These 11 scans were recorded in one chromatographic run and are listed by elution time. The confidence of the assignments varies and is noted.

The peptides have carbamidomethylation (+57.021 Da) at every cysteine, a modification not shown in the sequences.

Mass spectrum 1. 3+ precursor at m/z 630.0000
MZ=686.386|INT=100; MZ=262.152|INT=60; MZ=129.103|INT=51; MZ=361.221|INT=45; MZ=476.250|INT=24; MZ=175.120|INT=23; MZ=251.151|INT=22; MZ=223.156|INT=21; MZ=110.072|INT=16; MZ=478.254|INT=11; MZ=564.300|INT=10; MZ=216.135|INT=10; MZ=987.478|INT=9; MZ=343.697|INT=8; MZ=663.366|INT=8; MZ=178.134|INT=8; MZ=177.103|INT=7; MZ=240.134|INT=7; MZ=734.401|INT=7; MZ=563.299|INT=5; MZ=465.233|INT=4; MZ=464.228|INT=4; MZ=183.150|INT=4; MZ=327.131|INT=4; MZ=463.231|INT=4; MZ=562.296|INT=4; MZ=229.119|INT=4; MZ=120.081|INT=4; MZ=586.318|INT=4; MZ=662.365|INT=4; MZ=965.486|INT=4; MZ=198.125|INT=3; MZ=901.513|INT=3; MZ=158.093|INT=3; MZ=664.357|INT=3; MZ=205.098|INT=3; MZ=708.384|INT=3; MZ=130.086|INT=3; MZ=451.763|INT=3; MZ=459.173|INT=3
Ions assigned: y1 at 175.120, y2 at 262.152, y3 at 361.221, y4 at 476.250, y6 at 686.386, y6++ at 343.697, y8 at 901.513, y14++ at 708.384, b5 at 586.318, b10 at 987.478, y1-NH3 at 158.093, b2-NH3 at 240.134, internal SK-H2O at 198.125, internal SK at 216.135, internal ID at 229.119
Best candidate: KQQ[Deamidated]SIAGSADSKPIDVSR
Probability correct: 0.60
Competing matches: KQ[Deamidated]QSIAGSADSKPIDVSR (confidence 0.25)
Same sequence; the site is what is uncertain.
Protein match: Aminoacyl tRNA synthase complex-interacting multifunctional protein 1 (AIMP1, Q12904); Taxon: Homo sapiens

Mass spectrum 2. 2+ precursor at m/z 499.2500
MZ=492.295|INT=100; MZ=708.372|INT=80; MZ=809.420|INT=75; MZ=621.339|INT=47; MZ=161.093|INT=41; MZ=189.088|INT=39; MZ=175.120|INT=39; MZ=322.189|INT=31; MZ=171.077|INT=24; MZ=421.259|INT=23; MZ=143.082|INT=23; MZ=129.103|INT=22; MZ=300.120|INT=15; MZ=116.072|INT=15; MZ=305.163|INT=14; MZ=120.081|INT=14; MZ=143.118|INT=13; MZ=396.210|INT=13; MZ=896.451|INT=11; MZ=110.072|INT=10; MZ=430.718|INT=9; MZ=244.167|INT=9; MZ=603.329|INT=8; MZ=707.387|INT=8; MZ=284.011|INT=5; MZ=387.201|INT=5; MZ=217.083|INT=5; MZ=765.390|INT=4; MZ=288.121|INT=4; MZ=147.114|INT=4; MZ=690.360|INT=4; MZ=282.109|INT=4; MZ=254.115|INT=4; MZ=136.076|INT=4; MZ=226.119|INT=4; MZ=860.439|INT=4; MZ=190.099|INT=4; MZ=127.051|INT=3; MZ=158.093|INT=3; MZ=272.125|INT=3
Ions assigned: y1 at 175.120, y2 at 322.189, y3 at 421.259, y4 at 492.295, y5 at 621.339, y6 at 708.372, y7 at 809.420, y8 at 896.451, b2 at 189.088, y1-NH3 at 158.093, y2-NH3 at 305.163, y6-H2O at 690.360, y7-H2O++ at 396.210, b2-H2O at 171.077, b3-H2O at 272.125, a2 at 161.093, internal SQ[Deamidated] at 217.083, internal SQ[Deamidated]A at 288.121, imm. F at 120.081
Best candidate: TSTSQ[Deamidated]AVFR
Probability correct: 0.90
Competing matches: none close
Elemental formula: C42H68N12O16; Monoisotopic mass: 996.4876 Da; Share of listed intensity explained: 76%; Cleavages seen: 8 of 8; Protein match: Aspartate--tRNA ligase, cytoplasmic (DARS1, P14868); Taxon: Homo sapiens

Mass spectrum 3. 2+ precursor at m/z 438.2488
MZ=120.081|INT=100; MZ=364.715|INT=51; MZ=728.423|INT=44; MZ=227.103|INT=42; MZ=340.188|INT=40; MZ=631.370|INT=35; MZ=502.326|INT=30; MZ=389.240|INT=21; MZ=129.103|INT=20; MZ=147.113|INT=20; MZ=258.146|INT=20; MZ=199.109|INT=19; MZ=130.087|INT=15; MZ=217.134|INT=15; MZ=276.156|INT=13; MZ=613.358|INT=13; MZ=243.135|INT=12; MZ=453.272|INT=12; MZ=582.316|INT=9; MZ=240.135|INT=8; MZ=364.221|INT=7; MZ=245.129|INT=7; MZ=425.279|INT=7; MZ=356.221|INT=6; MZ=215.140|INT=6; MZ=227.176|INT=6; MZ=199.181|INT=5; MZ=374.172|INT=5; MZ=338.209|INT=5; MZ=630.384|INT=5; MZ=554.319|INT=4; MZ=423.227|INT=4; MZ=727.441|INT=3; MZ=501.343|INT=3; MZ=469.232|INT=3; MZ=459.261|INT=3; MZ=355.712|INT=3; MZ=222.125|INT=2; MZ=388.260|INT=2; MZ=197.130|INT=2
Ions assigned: y1 at 147.113, y2 at 276.156, y3 at 389.240, y4 at 502.326, y5 at 631.370, y6 at 728.423, y6++ at 364.715, b2 at 245.129, b3 at 374.172, y1-H2O at 129.103, y1-NH3 at 130.087, y2-H2O at 258.146, y5-H2O at 613.358, y6-H2O++ at 355.712, a2 at 217.134, internal PE-CO at 199.109, internal IL-CO at 199.181, internal EI-CO at 215.140, internal PE at 227.103, internal IL at 227.176, internal EI at 243.135, internal EIL-H2O at 338.209, internal PEI at 340.188, internal EIL at 356.221, internal PEIL at 453.272, internal PEILQ[Deamidated] at 582.316, imm. F at 120.081
Best candidate: FPEILQ[Deamidated]K
Probability correct: 0.99
Competing matches: none close
Elemental formula: C42H66N8O12; Monoisotopic mass: 874.4800 Da; Share of listed intensity explained: 91%; Cleavages seen: 6 of 6; Protein match: Arginine--tRNA ligase, cytoplasmic (RARS1, P54136); Taxon: Homo sapiens

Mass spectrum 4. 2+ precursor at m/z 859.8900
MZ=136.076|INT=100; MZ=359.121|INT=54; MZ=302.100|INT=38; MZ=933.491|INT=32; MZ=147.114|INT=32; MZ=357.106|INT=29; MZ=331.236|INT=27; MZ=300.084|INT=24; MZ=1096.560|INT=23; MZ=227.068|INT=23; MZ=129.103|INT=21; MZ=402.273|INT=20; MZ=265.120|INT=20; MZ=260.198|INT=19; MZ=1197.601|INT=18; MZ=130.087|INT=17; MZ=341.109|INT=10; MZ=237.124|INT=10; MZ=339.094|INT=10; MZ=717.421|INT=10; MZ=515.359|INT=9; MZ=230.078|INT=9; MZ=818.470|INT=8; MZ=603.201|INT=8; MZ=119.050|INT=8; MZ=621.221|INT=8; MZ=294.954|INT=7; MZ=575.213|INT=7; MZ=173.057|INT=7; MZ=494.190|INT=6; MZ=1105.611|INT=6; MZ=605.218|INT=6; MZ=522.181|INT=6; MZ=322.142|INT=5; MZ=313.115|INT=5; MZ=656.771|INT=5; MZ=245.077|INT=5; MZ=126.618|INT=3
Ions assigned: y1 at 147.114, y2 at 260.198, y3 at 331.236, y4 at 402.273, y5 at 515.359, y7 at 717.421, y8 at 818.470, y9 at 933.491, y10 at 1096.560, y11 at 1197.601, b2 at 245.077, b3 at 302.100, b4 at 359.121, b5 at 522.181, y1-H2O at 129.103, y1-NH3 at 130.087, b2-H2O at 227.068, b4-H2O at 341.109, b6-H2O at 605.218, a5 at 494.190, internal DG at 173.057, internal DGG at 230.078, internal YT-CO at 237.124, internal YT at 265.120, internal GYT at 322.142, imm. Y at 136.076
Best candidate: [Acetyl]-SDGGYTYDTSDLAAIK
Probability correct: 0.99
Competing matches: none close
Elemental formula: C74H111N17O30; Monoisotopic mass: 1717.7683 Da; Share of listed intensity explained: 82%; Cleavages seen: 13 of 15; Protein match: Arginine--tRNA ligase, cytoplasmic (RARS1, P54136); Taxon: Homo sapiens

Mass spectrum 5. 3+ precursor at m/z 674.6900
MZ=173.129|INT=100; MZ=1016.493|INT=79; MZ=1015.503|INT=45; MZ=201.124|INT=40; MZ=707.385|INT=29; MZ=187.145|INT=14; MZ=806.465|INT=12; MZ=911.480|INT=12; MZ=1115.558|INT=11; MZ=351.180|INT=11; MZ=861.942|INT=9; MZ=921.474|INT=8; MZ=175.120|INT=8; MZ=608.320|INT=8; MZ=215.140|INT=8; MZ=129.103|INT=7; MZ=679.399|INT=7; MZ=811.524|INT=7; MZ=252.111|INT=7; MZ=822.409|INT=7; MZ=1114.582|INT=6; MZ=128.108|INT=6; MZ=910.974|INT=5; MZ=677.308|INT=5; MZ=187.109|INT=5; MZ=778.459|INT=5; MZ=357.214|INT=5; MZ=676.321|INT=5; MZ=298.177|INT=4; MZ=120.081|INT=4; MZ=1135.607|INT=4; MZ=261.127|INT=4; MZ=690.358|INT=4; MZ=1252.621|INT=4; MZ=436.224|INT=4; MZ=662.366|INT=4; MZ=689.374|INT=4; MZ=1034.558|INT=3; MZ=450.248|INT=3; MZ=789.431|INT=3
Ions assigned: y1 at 175.120, y5 at 677.308, y8 at 1016.493, y9 at 1115.558, y10 at 1252.621, y15++ at 861.942, y16++ at 911.480, b2 at 201.124, a2 at 173.129, internal VS at 187.109, internal NH at 252.111, internal VNH at 351.180, internal VSGL at 357.214, internal VNHV at 450.248
Best candidate: TVVSGLVNHVPLEQMQN[Deamidated]R
Probability correct: 0.45
Competing matches: TVVSGLVNHVPLEQMQ[Deamidated]NR (confidence 0.20); TVVSGLVNHVPLEQ[Deamidated]MQNR (confidence 0.20)
Same sequence; the site is what is uncertain.
Protein match: Aminoacyl tRNA synthase complex-interacting multifunctional protein 1 (AIMP1, Q12904); Taxon: Homo sapiens

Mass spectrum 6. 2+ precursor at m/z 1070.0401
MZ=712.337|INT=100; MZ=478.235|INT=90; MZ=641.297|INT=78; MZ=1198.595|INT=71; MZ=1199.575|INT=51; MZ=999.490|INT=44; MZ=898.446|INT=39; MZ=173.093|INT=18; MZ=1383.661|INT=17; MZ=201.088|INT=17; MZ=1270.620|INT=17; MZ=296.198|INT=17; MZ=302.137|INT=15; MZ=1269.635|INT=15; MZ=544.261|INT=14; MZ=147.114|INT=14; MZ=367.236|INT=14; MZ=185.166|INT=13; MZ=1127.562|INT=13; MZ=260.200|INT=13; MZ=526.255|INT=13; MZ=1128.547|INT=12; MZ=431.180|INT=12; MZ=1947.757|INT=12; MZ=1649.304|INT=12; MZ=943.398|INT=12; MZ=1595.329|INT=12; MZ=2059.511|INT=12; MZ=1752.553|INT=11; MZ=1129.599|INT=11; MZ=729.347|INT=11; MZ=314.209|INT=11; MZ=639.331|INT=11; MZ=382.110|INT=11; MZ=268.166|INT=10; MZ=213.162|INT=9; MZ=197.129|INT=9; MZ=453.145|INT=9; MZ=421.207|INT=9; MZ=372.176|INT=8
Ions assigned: y1 at 147.114, y2 at 260.200, y10 at 1127.562, y11 at 1198.595, y12 at 1269.635, y13 at 1383.661, b2 at 213.162, b3 at 314.209, b3-H2O at 296.198, b4-H2O at 367.236, a2 at 185.166, internal TAE at 302.137, internal TAEE at 431.180
Best candidate: VLTAEELNAAQ[Deamidated]TSVAYGCIK
Probability correct: 0.90
Competing matches: none close
Elemental formula: C92H151N23O33S; Monoisotopic mass: 2138.0565 Da; Share of listed intensity explained: 27%; Cleavages seen: 8 of 19; Protein match: Arginine--tRNA ligase, cytoplasmic (RARS1, P54136); Taxon: Homo sapiens

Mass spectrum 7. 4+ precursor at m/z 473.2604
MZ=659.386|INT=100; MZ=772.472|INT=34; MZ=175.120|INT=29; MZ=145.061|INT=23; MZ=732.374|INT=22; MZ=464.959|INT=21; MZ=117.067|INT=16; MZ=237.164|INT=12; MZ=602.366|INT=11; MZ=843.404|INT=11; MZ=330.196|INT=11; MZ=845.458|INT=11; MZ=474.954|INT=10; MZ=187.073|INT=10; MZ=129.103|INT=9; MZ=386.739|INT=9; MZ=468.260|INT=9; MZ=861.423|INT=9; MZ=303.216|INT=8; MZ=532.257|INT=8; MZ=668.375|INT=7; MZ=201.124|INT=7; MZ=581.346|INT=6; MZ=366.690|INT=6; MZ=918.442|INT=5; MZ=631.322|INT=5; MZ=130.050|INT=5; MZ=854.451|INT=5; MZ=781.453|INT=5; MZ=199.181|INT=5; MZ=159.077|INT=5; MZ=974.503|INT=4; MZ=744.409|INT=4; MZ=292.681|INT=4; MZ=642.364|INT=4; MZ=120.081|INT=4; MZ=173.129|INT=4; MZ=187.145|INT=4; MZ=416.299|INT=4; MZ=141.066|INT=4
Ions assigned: y1 at 175.120, y2 at 303.216, y3 at 416.299, y4++ at 237.164, y5 at 602.366, y6 at 659.386, y6++ at 330.196, y7 at 772.472, y7++ at 386.739, b2 at 145.061, y5-H2O++ at 292.681, y6-NH3 at 642.364, a2 at 117.067, internal GE-CO at 159.077, internal TV-CO at 173.129, internal GE at 187.073, internal TV at 201.124, internal RLM[Oxidation]D at 532.257
Best candidate: SGETVRLM[Oxidation]DLLGEGLKR
Probability correct: 0.99
Competing matches: none close
Elemental formula: C79H140N24O27S; Monoisotopic mass: 1889.0040 Da; Share of listed intensity explained: 64%; Cleavages seen: 8 of 16; Protein match: Arginine--tRNA ligase, cytoplasmic (RARS1, P54136); Taxon: Homo sapiens

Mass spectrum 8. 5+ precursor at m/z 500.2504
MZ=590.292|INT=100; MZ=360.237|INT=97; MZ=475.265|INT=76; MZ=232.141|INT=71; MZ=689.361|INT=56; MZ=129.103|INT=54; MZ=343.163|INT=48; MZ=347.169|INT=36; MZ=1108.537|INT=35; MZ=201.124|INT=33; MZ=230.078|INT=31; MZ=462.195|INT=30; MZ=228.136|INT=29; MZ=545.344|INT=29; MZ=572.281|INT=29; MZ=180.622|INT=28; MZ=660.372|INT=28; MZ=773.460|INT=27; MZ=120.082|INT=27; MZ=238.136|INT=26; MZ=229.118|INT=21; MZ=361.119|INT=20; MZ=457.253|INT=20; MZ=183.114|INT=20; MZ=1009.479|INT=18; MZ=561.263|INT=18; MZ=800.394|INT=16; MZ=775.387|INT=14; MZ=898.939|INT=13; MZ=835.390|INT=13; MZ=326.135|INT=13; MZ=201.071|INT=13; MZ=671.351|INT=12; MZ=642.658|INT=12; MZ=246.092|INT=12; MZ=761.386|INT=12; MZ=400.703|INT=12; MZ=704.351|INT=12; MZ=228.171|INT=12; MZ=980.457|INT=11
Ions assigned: y3 at 360.237, y3++ at 180.622, y4 at 475.265, y4++ at 238.136, y5 at 590.292, y6 at 689.361, y15++ at 898.939, b2 at 246.092, b3 at 361.119, y1-H2O at 129.103, y4-H2O at 457.253, y5-H2O at 572.281, y6-H2O at 671.351, y7-NH3 at 800.394, y7-NH3++ at 400.703, internal DI-CO at 201.124, internal VQ at 228.136, internal VK at 228.171, internal DI at 229.118, internal ND at 230.078, internal NDI at 343.163, imm. F at 120.082
Best candidate: MNDIVKEFEDRGFVQVDDGRK
Probability correct: 0.90
Competing matches: none close
Elemental formula: C107H169N31O36S; Monoisotopic mass: 2496.2067 Da; Share of listed intensity explained: 65%; Cleavages seen: 7 of 20; Protein match: Arginine--tRNA ligase, cytoplasmic (RARS1, P54136); Taxon: Homo sapiens

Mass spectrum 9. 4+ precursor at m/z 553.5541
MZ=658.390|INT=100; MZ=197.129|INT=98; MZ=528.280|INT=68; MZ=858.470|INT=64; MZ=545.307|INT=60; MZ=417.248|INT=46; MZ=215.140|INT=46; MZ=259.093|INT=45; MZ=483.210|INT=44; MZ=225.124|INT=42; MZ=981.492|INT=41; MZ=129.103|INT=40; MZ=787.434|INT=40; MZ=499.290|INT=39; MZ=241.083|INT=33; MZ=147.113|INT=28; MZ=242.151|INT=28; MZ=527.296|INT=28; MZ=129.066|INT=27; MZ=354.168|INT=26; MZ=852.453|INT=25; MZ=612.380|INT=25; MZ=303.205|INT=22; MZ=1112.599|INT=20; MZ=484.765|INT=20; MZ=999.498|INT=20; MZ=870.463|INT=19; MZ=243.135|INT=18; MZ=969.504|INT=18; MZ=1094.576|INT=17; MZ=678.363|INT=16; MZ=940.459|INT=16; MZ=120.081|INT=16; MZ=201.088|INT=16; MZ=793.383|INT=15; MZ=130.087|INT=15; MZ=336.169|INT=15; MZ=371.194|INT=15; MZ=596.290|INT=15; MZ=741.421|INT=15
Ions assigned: y1 at 147.113, y3 at 303.205, y4 at 417.248, y5 at 545.307, y6 at 658.390, y7 at 787.434, y8 at 858.470, b2 at 243.135, b7 at 870.463, b8 at 999.498, b9 at 1112.599, y1-H2O at 129.103, y1-NH3 at 130.087, y5-NH3 at 528.280, y9-NH3 at 969.504, y9-H2O++ at 484.765, b2-H2O at 225.124, b3-H2O at 354.168, b4-H2O at 483.210, b5-H2O at 596.290, b7-H2O at 852.453, b8-H2O at 981.492, b9-H2O at 1094.576, a2 at 215.140, internal AE at 201.088, internal EE-H2O at 241.083, internal IQ at 242.151, internal EE at 259.093, internal QEL at 371.194, internal ELKQ at 499.290
Best candidate: EIEELKQELIQAEIQNGVK
Probability correct: 0.99
Competing matches: none close
Elemental formula: C96H163N25O34; Monoisotopic mass: 2210.1794 Da; Share of listed intensity explained: 79%; Cleavages seen: 11 of 18; Protein match: Aminoacyl tRNA synthase complex-interacting multifunctional protein 1 (AIMP1, Q12904); Taxon: Homo sapiens

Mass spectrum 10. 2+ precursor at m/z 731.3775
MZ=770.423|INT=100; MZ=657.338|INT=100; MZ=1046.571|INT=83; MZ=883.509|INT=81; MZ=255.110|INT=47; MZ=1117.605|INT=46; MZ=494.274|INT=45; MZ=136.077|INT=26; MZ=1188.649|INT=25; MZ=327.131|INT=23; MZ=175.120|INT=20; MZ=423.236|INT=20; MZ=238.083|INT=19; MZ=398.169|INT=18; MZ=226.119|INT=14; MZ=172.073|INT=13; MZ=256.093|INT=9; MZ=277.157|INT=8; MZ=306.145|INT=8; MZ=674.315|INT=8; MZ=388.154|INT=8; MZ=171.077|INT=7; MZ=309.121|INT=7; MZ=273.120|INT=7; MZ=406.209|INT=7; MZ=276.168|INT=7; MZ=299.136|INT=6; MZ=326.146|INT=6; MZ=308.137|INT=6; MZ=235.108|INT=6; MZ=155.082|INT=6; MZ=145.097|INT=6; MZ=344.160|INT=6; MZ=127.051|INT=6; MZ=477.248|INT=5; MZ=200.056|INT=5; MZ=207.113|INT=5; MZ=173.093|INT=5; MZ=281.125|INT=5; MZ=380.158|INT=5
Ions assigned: y1 at 175.120, y2 at 276.168, y3 at 423.236, y4 at 494.274, y5 at 657.338, y6 at 770.423, y7 at 883.509, y8 at 1046.571, y9 at 1117.605, y10 at 1188.649, b2 at 172.073, b3 at 273.120, b4 at 344.160, y3-NH3 at 406.209, y4-NH3 at 477.248, b3-H2O at 255.110, b3-NH3 at 256.093, b4-H2O at 326.146, b4-NH3 at 327.131, b5-NH3 at 398.169, b7-NH3 at 674.315, internal TA-CO at 145.097, internal TA-H2O at 155.082, internal TA at 173.093, internal AY-CO at 207.113, internal AY at 235.108, internal YL at 277.157, internal AAY at 306.145, imm. Y at 136.077
Best candidate: GNTAAYLLYAFTR picked at isotope +1
Probability correct: 0.90
Competing matches: none close
Elemental formula: C68H101N17O19; Monoisotopic mass: 1459.7460 Da; Share of listed intensity explained: 89%; Cleavages seen: 11 of 12; Protein match: Arginine--tRNA ligase, cytoplasmic (RARS1, P54136); Taxon: Homo sapiens

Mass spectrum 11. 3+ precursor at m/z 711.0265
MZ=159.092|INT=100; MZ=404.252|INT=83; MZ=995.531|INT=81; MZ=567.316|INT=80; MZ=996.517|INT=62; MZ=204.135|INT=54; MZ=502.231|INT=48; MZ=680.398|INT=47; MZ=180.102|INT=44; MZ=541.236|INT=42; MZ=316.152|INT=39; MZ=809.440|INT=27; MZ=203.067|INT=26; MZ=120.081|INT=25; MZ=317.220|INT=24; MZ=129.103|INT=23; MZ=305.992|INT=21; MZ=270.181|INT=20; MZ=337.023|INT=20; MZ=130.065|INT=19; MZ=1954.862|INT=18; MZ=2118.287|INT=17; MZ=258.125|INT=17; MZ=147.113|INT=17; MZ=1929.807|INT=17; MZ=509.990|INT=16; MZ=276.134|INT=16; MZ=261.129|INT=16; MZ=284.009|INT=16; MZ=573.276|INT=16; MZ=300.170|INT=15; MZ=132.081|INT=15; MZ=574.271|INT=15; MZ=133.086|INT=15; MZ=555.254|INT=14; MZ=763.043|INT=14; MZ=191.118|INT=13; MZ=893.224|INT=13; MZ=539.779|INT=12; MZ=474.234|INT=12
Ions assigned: y1 at 147.113, y2 at 204.135, y3 at 317.220, y4 at 404.252, y5 at 567.316, y6 at 680.398, y7 at 809.440, y8 at 995.531, b2 at 203.067, b3 at 316.152, b4 at 502.231, b5 at 573.276, y1-H2O at 129.103, b5-H2O at 555.254, a4 at 474.234, internal WA at 258.125, internal LM[Oxidation] at 261.129, internal GVL at 270.181, internal AFG at 276.134, internal IW at 300.170, imm. F at 120.081, imm. W at 159.092
Best candidate: SDIWAFGVLM[Oxidation]WEIYSLGK
Probability correct: 0.99
Competing matches: none close
Elemental formula: C102H147N21O27S; Monoisotopic mass: 2130.0496 Da; Share of listed intensity explained: 67%; Cleavages seen: 12 of 17; Protein match: Tyrosine-protein kinase BTK (BTK, Q06187); Taxon: Homo sapiens

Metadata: The sample material stems from Homo sapiens. Enzyme used for proteolysis: trypsin. The peptide ions were fragmented by HCD.